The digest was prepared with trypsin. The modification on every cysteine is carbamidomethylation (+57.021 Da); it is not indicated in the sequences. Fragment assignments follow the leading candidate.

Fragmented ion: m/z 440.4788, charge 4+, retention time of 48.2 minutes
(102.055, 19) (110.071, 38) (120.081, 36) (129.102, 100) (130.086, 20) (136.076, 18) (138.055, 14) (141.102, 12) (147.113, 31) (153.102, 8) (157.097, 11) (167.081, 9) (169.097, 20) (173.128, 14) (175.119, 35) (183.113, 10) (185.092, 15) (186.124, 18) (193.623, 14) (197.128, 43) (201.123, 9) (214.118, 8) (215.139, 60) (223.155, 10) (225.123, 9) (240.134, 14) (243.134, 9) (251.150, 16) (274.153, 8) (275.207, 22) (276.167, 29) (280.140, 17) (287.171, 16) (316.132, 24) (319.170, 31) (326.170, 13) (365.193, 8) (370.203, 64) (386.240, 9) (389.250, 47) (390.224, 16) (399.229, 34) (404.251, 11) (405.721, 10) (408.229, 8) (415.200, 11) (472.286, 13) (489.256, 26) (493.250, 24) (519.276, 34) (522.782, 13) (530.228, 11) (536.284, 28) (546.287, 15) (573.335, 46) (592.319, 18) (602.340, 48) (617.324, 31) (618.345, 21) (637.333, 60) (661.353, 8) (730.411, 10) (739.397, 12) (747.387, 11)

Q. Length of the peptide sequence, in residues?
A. 16 residues in total.

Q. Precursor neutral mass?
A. (m/z − 1.00728) × 4 = 1757.886 Da.

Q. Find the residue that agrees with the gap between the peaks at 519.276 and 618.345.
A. Measured gap 99.069 versus residue mass 99.068: a match to valine (V).

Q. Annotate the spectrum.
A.
m/z 102.055: imm E
m/z 129.102: y1-18
m/z 130.086: y1-17
m/z 141.102: a2
m/z 147.113: y1
m/z 169.097: b2
m/z 193.623: y3-18(2+)
m/z 275.207: y2
m/z 316.132: b3
m/z 365.193: y6-18(2+)
m/z 386.240: y3-18
m/z 404.251: y3
m/z 415.200: b4
m/z 519.276: y4
m/z 522.782: y9(2+)
m/z 530.228: b5
m/z 618.345: y5
m/z 747.387: y6

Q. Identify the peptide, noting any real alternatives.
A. PAM[+15.9949]VDGKPSLEVDEKK [near certain]

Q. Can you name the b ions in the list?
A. b2, b3, b4 and b5.

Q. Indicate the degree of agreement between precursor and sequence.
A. theoretical_mz=440.4790; error=-0.5 ppm.

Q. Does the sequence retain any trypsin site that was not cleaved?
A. The sequence shows 1: after K15.

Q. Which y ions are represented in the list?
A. y1, y2, y3, y4, y5, y6 and y9.